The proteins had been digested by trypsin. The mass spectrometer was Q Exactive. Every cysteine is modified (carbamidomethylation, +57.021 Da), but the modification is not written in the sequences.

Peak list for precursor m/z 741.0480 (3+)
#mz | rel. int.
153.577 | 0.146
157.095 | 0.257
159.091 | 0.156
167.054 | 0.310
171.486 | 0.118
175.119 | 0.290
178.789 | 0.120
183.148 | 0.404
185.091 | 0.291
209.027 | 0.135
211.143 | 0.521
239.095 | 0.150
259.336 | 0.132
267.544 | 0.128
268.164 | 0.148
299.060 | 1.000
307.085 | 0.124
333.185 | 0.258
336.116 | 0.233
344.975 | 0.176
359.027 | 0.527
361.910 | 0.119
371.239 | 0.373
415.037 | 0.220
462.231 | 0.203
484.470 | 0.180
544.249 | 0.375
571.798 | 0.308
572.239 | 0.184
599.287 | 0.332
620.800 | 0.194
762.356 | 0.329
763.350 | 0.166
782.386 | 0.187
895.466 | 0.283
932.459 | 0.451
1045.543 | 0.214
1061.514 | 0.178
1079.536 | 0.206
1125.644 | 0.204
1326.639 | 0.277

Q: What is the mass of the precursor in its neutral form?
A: The m/z less the proton mass (1.00728), all multiplied by 3, is 2220.122 Da.

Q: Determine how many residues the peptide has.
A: Length: 20 residues.

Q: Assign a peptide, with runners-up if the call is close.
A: YGDVHPILPSPLGLYHEGTR, probability 99%

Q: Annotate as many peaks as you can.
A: 175.119 y1, 333.185 y3, 462.231 y4, 599.287 y5, 762.356 y6, 932.459 y8, 1045.543 y9, 571.798 y10++, 336.116 b3, 572.239 b5, 782.386 b7, 895.466 b8, 1079.536 b10, 544.249 a5, 268.164 internal PLG

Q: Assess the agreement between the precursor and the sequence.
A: The error is -4.8 ppm, given a calculated m/z of 741.0515.